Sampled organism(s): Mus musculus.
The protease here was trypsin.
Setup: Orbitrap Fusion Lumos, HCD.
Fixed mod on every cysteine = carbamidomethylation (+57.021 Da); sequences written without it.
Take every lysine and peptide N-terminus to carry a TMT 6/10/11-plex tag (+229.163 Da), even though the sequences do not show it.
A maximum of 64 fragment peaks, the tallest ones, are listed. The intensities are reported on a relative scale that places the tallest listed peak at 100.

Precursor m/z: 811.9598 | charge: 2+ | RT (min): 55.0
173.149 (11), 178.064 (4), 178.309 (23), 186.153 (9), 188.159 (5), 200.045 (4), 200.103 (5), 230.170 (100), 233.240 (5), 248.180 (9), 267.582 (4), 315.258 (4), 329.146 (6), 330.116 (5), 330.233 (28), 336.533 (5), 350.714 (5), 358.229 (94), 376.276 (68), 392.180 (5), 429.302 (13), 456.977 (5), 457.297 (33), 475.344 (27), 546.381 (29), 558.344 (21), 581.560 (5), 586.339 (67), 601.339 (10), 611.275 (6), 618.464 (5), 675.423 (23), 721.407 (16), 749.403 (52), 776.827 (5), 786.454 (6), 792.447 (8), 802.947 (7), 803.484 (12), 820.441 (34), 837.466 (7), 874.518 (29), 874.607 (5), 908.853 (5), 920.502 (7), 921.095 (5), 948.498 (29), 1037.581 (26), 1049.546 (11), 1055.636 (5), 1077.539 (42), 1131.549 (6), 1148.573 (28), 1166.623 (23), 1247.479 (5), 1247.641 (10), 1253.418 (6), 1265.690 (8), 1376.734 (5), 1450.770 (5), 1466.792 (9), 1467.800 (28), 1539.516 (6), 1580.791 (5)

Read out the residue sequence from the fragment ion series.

Taking the precursor at m/z 811.9598 with its charge of 2+, we get a neutral mass of 1621.905 Da.

Start at 19.018 (water plus a proton) and follow the y series from the C-terminus:
y1 376.276: +357.258 = K(+229.16)
y2 475.344: +99.068 = V
y3 546.381: +71.037 = A
y4 675.423: +129.042 = E
y5 803.484: +128.061 = Q
y6 874.518: +71.034 = A
y7 1037.581: +163.063 = Y
y8 1166.623: +129.042 = E
y9 1265.690: +99.067 = V
Beyond the last y ion, up to the whole peptide (MH+): 357.22 = Q with the terminal +229.16

The b series is read from the N-terminus and starts from a proton (1.007):
b1 358.229: +357.222 = Q with the terminal +229.16
b2 457.297: +99.068 = V
b3 586.339: +129.042 = E
b4 749.403: +163.064 = Y
b5 820.441: +71.038 = A
b6 948.498: +128.057 = Q
b7 1077.539: +129.041 = E
b8 1148.573: +71.034 = A
b9 1247.641: +99.068 = V
Gap from the last b ion to MH+ - H2O: 357.26 = K(+229.16)

Match = QVEYAQEAVK, mass (calc.) = 1621.908 Da.

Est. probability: 0.99
Labelled peaks: int(AQ) 200.103, tag ion 230.170, int(AQE) 329.146, a1 330.233, b1 358.229, y1 376.276, int(VEY) 392.180, a2 429.302, b2 457.297, y2 475.344, y3 546.381, a3 558.344, b3 586.339, y4 675.423, a4 721.407, b4 749.403, y5-NH3 786.454, a5 792.447, y5 803.484, b5 820.441, y6 874.518, a6 920.502, b6 948.498, y7 1037.581, a7 1049.546, b7 1077.539, b8-NH3 1131.549, b8 1148.573, y8 1166.623, b9 1247.641, y9 1265.690